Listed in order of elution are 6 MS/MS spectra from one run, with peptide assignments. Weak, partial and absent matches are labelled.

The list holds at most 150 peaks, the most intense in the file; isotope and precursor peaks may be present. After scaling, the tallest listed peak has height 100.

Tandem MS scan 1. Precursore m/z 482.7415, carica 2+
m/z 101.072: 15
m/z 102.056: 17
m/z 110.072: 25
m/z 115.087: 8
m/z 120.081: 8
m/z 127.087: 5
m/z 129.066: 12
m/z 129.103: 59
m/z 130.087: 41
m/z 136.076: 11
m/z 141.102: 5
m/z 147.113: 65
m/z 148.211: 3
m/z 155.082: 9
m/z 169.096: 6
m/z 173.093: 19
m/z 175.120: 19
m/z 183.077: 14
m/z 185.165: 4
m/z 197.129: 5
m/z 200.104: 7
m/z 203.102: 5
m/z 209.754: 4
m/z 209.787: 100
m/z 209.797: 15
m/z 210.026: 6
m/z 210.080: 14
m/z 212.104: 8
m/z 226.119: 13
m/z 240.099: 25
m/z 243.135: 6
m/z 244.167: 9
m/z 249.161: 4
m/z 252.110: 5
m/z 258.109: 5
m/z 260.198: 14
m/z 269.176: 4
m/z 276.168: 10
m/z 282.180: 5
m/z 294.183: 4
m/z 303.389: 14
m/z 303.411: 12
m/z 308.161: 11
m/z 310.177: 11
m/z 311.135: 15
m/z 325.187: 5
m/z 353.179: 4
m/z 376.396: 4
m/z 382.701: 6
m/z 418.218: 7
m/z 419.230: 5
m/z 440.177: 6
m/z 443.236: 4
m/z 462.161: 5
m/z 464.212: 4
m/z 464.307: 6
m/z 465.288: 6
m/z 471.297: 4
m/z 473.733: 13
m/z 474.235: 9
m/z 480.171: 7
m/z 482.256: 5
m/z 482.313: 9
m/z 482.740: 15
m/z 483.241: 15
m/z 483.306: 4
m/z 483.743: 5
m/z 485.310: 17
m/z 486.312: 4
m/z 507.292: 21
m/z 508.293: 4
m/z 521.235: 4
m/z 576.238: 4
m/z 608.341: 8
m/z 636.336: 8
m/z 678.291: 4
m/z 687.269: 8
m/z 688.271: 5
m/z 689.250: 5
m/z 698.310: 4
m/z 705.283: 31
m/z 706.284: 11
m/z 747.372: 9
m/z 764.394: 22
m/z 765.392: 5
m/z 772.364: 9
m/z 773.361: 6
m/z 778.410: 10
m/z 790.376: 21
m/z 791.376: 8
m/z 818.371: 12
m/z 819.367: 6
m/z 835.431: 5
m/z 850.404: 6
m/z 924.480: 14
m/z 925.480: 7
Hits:
  EAQEPQIK plus a sodium ion in place of a proton (+21.982 Da), site not determined | high
Protein match: Succinate dehydrogenase [ubiquinone] iron-sulfur subunit, mitochondrial (SdhB, P21914)
Residues: 40-47
Measured neutral mass: 963.468 Da
Interpreted peaks:
* 147.113 = y1
* 129.103 = y1-H2O
* 130.087 = y1-NH3
* 705.283 = b6
* 764.394 = y6
* 790.376 = a7
* 173.093 = a2
* 102.056 = a1
* 485.310 = y4
* 482.740 = precursor++
* 311.135 = b3-H2O
* 101.072 = Q immonium
* 483.241 = precursor++ iso1
* 260.198 = y2
* 183.077 = b2-H2O
* 473.733 = precursor-H2O++
* 818.371 = b7
* 706.284 = b6 iso1
* 474.235 = precursor-H2O++ iso1
* 747.372 = y6-NH3
* 791.376 = a7 iso1
* 687.269 = b6-H2O
* 636.336 = y5
* 480.171 = b4
* 418.218 = y7++
* 819.367 = b7 iso1
* 382.701 = y6++
* 835.431 = y7
* 483.743 = precursor++ iso2
* 688.271 = b6-H2O iso1
* 462.161 = b4-H2O
* 765.392 = y6 iso1
* 486.312 = y4 iso1

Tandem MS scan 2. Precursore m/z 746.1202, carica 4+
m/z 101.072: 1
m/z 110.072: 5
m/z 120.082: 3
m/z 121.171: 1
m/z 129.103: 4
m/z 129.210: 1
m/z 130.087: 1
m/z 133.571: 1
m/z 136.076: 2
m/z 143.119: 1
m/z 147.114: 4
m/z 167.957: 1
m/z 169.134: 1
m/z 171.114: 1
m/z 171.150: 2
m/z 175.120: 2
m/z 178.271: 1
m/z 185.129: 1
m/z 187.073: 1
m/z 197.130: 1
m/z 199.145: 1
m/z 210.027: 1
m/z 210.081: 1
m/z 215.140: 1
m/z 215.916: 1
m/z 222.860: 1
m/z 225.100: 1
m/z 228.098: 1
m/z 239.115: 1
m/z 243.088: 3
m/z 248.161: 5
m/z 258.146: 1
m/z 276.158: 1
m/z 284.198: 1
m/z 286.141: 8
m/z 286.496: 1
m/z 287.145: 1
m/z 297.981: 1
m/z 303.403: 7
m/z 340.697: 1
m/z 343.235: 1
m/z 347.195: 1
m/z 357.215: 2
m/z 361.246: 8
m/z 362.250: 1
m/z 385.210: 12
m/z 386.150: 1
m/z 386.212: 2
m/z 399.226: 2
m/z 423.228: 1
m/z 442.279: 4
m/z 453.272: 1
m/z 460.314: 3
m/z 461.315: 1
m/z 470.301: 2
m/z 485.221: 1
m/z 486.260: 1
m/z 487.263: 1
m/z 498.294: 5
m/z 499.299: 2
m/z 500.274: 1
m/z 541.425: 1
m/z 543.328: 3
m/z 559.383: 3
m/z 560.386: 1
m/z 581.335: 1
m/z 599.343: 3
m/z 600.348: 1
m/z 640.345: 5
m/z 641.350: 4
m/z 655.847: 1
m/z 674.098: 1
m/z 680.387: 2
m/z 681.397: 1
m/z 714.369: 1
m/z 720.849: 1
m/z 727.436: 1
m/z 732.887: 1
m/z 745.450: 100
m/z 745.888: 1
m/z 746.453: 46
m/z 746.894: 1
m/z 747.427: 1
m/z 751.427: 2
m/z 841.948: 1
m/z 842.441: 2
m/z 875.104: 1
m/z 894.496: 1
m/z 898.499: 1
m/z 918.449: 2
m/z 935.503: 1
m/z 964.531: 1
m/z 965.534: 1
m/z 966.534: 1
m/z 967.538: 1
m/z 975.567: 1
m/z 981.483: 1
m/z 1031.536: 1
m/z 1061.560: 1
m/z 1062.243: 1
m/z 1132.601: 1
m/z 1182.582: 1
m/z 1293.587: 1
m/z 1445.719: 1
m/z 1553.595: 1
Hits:
  VPC(cam)GAVGHGALYHSQSPEAYFAHTPGLR at M+2 | high
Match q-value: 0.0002
Measured neutral mass: 2980.452 Da (M+2 peak)
Interpreted peaks:
* 110.072 = H immonium
* 442.279 = y4
* 120.082 = F immonium
* 543.328 = y5
* 680.387 = y6
* 136.076 = Y immonium
* 175.120 = y1
* 751.427 = y7
* 898.499 = y8
* 197.130 = b2
* 681.397 = y6 iso1
* 714.369 = y13-H2O++
* 1132.601 = y10
* 1445.719 = y13
* 386.150 = internal-PC(cam)GA
* 485.221 = b5
* 169.134 = a2
* 340.697 = y6++
* 1061.560 = y9
* 720.849 = y27++++
* 1182.582 = b12
* 101.072 = Q immonium
* 875.104 = y25+++

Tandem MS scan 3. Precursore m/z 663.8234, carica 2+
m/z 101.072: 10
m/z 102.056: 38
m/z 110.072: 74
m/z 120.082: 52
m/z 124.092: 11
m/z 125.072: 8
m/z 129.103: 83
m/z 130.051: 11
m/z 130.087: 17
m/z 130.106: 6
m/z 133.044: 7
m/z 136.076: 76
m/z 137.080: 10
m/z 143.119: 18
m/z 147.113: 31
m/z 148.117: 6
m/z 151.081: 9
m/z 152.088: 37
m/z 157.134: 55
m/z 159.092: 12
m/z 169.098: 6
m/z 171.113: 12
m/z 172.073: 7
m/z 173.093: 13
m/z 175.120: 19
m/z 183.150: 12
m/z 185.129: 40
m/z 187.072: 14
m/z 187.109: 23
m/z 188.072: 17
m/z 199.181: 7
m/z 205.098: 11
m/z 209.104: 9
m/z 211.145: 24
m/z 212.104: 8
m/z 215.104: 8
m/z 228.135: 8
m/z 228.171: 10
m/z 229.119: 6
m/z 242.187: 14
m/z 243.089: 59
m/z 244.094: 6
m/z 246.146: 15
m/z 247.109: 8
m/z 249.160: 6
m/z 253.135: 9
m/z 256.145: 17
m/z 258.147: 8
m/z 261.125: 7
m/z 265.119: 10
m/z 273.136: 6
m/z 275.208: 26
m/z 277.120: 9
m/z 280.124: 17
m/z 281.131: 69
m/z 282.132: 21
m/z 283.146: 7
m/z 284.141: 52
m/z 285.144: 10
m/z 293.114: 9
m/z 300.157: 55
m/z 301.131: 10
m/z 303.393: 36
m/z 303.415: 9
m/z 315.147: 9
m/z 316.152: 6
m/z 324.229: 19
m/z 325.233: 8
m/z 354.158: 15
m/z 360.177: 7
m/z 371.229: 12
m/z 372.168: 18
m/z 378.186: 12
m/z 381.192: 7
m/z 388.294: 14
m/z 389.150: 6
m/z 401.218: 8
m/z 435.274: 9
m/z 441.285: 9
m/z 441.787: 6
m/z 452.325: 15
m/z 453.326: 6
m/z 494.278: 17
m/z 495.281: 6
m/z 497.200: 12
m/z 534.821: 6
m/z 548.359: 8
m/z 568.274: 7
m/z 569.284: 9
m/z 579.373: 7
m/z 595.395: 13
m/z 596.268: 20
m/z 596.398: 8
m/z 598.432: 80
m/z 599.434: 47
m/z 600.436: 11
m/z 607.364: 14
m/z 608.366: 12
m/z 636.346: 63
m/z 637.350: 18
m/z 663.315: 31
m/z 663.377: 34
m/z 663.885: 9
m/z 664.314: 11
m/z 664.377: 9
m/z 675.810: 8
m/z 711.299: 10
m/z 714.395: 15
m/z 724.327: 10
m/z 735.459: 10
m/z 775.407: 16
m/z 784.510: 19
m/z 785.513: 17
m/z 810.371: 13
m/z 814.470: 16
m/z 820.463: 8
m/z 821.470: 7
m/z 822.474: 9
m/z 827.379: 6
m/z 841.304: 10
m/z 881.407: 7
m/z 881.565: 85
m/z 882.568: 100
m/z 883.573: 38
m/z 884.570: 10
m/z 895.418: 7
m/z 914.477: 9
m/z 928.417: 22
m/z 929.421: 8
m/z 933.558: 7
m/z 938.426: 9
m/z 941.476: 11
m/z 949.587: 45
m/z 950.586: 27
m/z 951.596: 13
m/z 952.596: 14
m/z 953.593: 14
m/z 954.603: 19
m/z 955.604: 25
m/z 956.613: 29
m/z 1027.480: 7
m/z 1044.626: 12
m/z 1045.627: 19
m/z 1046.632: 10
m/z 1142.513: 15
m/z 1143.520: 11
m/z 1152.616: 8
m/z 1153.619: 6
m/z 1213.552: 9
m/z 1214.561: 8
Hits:
  LADVTEEHVQW | moderate
Measured neutral mass: 1325.632 Da
Interpreted peaks:
* 110.072 = H immonium
* 157.134 = a2
* 300.157 = b3
* 185.129 = b2
* 102.056 = E immonium
* 928.417 = y7
* 1142.513 = y9
* 159.092 = W immonium
* 205.098 = y1
* 1143.520 = y9 iso1
* 101.072 = Q immonium
* 1213.552 = y10
* 569.284 = y4
* 315.147 = y2-H2O
* 929.421 = y7 iso1
* 1214.561 = y10 iso1
* 895.418 = b8
* 1027.480 = y8
* 827.379 = y6

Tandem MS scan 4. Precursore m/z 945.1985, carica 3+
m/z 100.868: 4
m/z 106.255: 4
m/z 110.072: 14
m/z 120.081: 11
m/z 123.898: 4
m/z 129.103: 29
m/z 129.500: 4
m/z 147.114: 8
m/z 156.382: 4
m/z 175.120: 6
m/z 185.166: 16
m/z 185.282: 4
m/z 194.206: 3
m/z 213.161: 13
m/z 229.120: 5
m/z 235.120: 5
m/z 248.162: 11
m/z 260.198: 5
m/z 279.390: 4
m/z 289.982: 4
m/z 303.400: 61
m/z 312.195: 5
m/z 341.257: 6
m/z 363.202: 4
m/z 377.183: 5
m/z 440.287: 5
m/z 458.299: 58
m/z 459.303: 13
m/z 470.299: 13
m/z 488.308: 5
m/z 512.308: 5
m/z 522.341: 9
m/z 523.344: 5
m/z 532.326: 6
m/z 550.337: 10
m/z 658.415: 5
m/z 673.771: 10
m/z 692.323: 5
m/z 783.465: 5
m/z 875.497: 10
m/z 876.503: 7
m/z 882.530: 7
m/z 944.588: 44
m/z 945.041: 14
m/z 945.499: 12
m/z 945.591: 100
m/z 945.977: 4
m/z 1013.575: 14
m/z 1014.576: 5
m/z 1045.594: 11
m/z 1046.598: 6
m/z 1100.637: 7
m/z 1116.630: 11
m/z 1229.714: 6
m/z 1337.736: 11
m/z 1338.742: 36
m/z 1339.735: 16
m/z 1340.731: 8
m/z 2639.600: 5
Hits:
  VIKELEAVVPEHC(cam)VIATNTSAIPITK at M+1 | high
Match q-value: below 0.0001
Protein match: Trifunctional enzyme subunit alpha, mitochondrial (Mtpalpha, Q9V397)
Residues: 470-495
Measured neutral mass: 2832.574 Da (M+1 peak)
Interpreted peaks:
* 458.299 = y4
* 129.103 = y1-H2O
* 185.166 = a2
* 110.072 = H immonium
* 470.299 = b4
* 213.161 = b2
* 459.303 = y4 iso1
* 248.162 = y2
* 1116.630 = y11
* 1045.594 = y10
* 147.114 = y1
* 882.530 = b8
* 341.257 = b3
* 1046.598 = y10 iso1
* 1229.714 = y12
* 783.465 = b7
* 440.287 = y4-H2O
* 312.195 = internal-PIT

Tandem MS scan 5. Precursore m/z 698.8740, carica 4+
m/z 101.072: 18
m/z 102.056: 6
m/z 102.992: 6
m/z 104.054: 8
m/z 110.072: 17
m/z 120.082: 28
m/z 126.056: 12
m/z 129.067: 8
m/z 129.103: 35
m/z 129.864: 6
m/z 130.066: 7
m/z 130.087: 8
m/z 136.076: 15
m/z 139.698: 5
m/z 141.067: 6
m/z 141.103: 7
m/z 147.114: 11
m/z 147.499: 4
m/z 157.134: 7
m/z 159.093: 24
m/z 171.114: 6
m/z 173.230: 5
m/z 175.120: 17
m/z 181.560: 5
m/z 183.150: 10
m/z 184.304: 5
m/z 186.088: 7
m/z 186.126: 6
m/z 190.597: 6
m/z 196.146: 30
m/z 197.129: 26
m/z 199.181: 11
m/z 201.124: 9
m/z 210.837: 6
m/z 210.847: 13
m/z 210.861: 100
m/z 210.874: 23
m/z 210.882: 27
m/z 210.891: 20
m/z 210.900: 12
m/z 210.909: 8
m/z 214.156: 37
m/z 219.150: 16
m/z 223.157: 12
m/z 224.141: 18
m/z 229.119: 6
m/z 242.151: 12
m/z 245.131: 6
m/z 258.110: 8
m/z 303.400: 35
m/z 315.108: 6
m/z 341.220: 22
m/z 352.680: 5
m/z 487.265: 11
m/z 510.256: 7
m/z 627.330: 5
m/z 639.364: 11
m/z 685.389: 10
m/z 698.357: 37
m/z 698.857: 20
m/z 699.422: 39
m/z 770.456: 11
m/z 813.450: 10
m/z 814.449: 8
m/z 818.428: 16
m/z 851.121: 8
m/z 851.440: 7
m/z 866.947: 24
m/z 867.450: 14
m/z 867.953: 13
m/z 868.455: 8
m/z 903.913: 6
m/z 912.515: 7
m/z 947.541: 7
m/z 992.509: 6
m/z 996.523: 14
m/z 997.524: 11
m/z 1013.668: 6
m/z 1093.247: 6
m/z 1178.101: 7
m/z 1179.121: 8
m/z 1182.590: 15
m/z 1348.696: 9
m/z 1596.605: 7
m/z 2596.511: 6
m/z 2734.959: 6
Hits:
  QLPPPFQHLPMRPPMPPQVMQAPR at M+2 | high
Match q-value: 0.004
Measured neutral mass: 2791.467 Da (M+2 peak)
Interpreted peaks:
* 214.156 = a2
* 120.082 = F immonium
* 866.947 = y15++
* 224.141 = b2-H2O
* 101.072 = a1
* 110.072 = H immonium
* 175.120 = y1
* 818.428 = y14++
* 867.450 = y15++ iso1
* 867.953 = y15++ iso2
* 242.151 = b2
* 1348.696 = y12
* 104.054 = M immonium
* 868.455 = y15++ iso3
* 1178.101 = y20++

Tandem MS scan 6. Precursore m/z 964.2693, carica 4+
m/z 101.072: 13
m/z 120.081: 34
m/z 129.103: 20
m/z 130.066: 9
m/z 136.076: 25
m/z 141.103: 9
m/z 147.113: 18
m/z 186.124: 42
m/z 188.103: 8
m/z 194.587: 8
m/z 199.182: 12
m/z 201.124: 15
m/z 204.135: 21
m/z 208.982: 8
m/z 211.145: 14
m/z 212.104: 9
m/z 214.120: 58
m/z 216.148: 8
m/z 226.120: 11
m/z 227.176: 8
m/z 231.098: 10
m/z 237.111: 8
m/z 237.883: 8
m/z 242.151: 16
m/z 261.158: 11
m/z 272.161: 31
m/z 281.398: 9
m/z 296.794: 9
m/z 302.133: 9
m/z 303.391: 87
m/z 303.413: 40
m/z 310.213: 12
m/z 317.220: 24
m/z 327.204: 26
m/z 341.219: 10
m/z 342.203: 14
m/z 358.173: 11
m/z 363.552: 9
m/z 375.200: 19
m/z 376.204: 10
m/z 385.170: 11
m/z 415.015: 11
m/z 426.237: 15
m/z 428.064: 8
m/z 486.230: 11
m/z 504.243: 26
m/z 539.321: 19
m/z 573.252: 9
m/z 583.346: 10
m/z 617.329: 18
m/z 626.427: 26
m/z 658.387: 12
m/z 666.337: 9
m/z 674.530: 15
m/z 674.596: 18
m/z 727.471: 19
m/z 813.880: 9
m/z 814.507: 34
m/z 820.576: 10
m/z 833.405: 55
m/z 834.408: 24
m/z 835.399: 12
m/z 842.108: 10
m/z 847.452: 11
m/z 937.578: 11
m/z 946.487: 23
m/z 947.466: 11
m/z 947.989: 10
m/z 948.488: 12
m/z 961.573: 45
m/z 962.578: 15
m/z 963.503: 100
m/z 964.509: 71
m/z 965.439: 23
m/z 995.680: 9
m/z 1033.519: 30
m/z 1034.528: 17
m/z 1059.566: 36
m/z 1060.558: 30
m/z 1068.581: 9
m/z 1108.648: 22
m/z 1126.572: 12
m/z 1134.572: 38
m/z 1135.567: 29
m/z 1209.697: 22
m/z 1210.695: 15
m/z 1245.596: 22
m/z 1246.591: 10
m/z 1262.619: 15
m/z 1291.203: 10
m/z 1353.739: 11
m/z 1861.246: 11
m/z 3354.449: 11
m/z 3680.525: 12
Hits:
  TGIATLTMNRPPVNSQNVQLLLDLQTSISEIENNK at M+2 | high
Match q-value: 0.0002
Protein match: Enoyl-CoA delta isomerase 1, mitochondrial (Dmel\CG4594, Q9VL67)
Residues: 34-68
Measured neutral mass: 3853.048 Da (M+2 peak)
Interpreted peaks:
* 833.405 = y7
* 1134.572 = y10
* 1059.566 = b10
* 272.161 = b3
* 1033.519 = y9
* 1135.567 = y10 iso1
* 504.243 = y4
* 834.408 = y7 iso1
* 946.487 = y8
* 1245.596 = y11-NH3
* 129.103 = y1-H2O
* 375.200 = y3
* 539.321 = b6-H2O
* 147.113 = y1
* 617.329 = y5
* 1034.528 = y9 iso1
* 242.151 = internal-GIA
* 426.237 = b5-H2O
* 1262.619 = y11
* 342.203 = internal-LLD
* 101.072 = Q immonium
* 948.488 = b18++ iso1
* 658.387 = b7
* 486.230 = y4-H2O
* 358.173 = y3-NH3
* 261.158 = y2
* 341.219 = internal-VQL
* 1246.591 = y11-NH3 iso1
* 947.989 = b18++
* 376.204 = y3 iso1
* 1068.581 = b20++
* 188.103 = y3++

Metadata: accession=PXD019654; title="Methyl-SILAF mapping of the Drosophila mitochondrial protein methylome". The sample comes from Drosophila melanogaster. Proteins were cut into peptides with trypsin. Fragmentation by HCD.